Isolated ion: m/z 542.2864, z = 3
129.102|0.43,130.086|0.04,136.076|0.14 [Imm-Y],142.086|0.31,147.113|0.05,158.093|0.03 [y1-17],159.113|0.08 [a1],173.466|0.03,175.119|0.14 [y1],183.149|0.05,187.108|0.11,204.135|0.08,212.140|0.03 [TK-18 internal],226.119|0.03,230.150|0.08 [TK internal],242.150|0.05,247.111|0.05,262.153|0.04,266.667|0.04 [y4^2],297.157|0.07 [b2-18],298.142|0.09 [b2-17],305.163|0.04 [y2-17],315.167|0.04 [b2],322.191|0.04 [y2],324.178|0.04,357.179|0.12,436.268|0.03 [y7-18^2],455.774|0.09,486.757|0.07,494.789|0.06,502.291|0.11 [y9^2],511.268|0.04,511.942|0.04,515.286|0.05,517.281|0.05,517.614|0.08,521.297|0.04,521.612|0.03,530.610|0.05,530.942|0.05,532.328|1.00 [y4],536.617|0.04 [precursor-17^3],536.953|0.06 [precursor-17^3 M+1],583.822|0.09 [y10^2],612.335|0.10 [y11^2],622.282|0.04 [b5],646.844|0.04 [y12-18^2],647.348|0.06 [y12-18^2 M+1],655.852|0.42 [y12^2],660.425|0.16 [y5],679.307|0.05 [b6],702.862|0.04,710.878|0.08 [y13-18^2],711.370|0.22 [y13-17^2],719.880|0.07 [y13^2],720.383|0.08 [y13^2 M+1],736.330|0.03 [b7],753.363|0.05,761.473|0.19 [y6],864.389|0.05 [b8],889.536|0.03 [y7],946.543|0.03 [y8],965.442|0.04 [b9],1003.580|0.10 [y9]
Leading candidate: K(+58.01)QSGYGGQTKPIFR (prob. 0.75) or another sequence or form (prob. 0.25)
Measured neutral mass: 1623.837 Da

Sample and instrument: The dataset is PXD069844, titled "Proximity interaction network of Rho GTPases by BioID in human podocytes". The sample analysed here came from Homo sapiens. Experimental condition: material: immortalized podocytes, streptavidin pulldown; treatment: BioID bait Rac1; genotype: wild type. Peptides were generated by digestion with trypsin. The measurements were made on Orbitrap Fusion.